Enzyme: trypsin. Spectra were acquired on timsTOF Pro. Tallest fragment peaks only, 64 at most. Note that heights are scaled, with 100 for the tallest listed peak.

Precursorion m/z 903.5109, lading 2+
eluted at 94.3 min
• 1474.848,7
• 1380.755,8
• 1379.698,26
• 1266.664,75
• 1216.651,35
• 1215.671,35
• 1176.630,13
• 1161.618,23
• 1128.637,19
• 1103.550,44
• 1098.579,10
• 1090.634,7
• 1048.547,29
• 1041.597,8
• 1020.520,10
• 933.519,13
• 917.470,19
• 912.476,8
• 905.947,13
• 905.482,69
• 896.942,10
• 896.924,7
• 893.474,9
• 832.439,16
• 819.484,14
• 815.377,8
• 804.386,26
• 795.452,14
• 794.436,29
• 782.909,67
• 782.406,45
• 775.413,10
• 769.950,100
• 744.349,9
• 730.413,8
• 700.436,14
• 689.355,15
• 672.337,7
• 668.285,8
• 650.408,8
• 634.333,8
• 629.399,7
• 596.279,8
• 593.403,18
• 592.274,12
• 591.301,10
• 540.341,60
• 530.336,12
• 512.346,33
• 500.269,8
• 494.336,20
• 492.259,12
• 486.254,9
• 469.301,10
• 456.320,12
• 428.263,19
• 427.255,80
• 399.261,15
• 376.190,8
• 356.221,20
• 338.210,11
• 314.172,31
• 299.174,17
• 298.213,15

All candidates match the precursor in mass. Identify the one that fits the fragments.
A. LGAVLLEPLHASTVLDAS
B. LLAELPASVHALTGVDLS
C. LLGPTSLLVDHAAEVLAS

The answer is B. Matches among the b and y ions: 0 for A, 10 for B and 0 for C.

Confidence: confident, 99%
Annotation: 298.213 is b3; 314.172 is int(LAE); 399.261 is a4; 427.255 is b4; 492.259 is int(PASVH); 512.346 is a5; 540.341 is b5; 591.301 is y6; 775.413 is y8; 794.436 is b16 2+; 795.452 is b8; 912.476 is y9; 1098.579 is y11; 1266.664 is y13